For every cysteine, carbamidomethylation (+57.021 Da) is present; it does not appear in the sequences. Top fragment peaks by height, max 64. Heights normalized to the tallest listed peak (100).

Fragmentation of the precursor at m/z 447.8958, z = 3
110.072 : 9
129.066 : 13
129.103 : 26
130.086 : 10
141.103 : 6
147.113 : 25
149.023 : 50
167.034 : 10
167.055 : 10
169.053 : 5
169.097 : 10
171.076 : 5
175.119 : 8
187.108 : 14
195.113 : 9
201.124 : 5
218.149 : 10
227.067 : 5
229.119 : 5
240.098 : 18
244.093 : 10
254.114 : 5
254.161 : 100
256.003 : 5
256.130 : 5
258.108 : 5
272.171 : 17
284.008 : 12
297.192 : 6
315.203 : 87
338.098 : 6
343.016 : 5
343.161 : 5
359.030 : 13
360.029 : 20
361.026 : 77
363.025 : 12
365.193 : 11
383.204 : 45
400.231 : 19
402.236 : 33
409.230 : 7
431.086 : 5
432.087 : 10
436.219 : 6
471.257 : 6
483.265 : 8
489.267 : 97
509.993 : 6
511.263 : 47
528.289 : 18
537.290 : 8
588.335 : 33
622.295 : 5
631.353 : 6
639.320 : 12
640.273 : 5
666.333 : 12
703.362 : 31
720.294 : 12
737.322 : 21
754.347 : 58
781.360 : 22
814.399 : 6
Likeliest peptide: RPEQQDVSSPAK, probability 99%
Elemental formula: C55H92N18O21; Explained intensity: 63%; Bond coverage: 10 of 11; From protein: Serine/threonine-protein kinase WNK2 (WNK2, Q9Y3S1); Neutral mass: 1340.666 Da; Order not shown by the fragments: R1-P2
Peak identities: 147.11 [y1 +K]; 218.15 [y2 +A]; 315.20 [y3 +P]; 402.24 [y4 +S]; 489.27 [y5 +S]; 588.34 [y6 +V]; 703.36 [y7 +D]; 254.16 [b2 +RP]; 383.20 [b3 +E]; 511.26 [b4 +Q]; 639.32 [b5 +Q]; 754.35 [b6 +D]; 129.10 [y1-H2O]; 130.09 [y1-NH3]; 201.12 [y2-NH3]; 297.19 [y3-H2O]; 471.26 [y5-H2O]; 814.40 [y8-NH3]; 365.19 [b3-H2O]; 622.30 [b5-NH3]; 737.32 [b6-NH3]; 483.27 [a4]; 141.10 [int PA-CO]; 169.10 [int PA]; 187.11 [int VS]; 240.10 [int EQ-H2O]; 244.09 [int QD]; 256.13 [int SPA]; 258.11 [int EQ]; 343.16 [int QDV]

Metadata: Source organism: Homo sapiens. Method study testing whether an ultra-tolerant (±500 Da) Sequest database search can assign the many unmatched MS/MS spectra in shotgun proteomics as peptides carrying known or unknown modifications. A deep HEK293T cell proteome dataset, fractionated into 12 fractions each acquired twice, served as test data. The sample: strain: HEK293T; material: cells; method: Q Exactive, data-dependent MS/MS. Protein cleavage by trypsin. Fragmentation by HCD.